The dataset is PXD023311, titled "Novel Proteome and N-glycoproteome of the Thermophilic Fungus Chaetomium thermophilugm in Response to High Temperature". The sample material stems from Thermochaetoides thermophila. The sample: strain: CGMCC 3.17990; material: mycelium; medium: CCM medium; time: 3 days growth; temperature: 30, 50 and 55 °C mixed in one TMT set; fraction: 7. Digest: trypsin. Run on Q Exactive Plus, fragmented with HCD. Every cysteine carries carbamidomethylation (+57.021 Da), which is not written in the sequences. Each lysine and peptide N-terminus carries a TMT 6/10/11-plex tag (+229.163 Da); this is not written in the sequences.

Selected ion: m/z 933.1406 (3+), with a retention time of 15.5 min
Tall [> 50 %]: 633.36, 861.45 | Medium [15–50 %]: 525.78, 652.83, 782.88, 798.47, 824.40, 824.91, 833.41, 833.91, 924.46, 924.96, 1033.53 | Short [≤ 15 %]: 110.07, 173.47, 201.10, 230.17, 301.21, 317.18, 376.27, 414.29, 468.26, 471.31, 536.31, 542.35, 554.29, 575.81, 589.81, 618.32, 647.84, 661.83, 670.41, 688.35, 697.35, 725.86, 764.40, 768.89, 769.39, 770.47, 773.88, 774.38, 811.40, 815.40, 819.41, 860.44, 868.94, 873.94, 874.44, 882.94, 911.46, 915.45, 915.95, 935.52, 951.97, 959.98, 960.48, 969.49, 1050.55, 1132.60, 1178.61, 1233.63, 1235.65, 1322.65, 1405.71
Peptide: ALGAQQHDGAGSAGNTVTAPMPCK (prob. 99%)
Modifications: only the fixed ones | Monoisotopic mass: 2796.4053 Da | Mass error: -1.9 ppm | Intensity explained: 87% | Backbone bonds with an ion: 22 of 23 | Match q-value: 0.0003 | Protein: Acetyl-CoA hydrolase (CTHT_0015140, G0S1X1) | Residues: 1310-1333 | Species: Chaetomium thermophilum | Neutral mass: 2796.400 Da
Assignments: 376.27 y1, 536.31 y2, 633.36 y3, 317.18 y3²⁺, 764.40 y4, 861.45 y5, 1033.53 y7, 1132.60 y8, 874.44 y16²⁺, 301.21 b1, 414.29 b2, 471.31 b3, 542.35 b4, 670.41 b5, 798.47 b6, 935.52 b7, 468.26 b7²⁺, 1050.55 b8, 525.78 b8²⁺, 554.29 b9²⁺, 1178.61 b10, 589.81 b10²⁺, 618.32 b11²⁺, 1322.65 b12, 661.83 b12²⁺, 697.35 b13²⁺, 725.86 b14²⁺, 782.88 b15²⁺, 833.41 b16²⁺, 882.94 b17²⁺, 915.45 y6-NH3, 652.83 b12-H2O²⁺, 688.35 b13-H2O²⁺, 773.88 b15-H2O²⁺, 774.38 b15-NH3²⁺, 824.40 b16-H2O²⁺, 873.94 b17-H2O²⁺, 924.46 b18-H2O²⁺, 959.98 b19-H2O²⁺, 960.48 b19-NH3²⁺, 770.47 a6, 110.07 Imm-H, 230.17 intact tag, 824.91 b16-H2O²⁺+i, 833.91 b16²⁺+i, 924.96 b18-H2O²⁺+i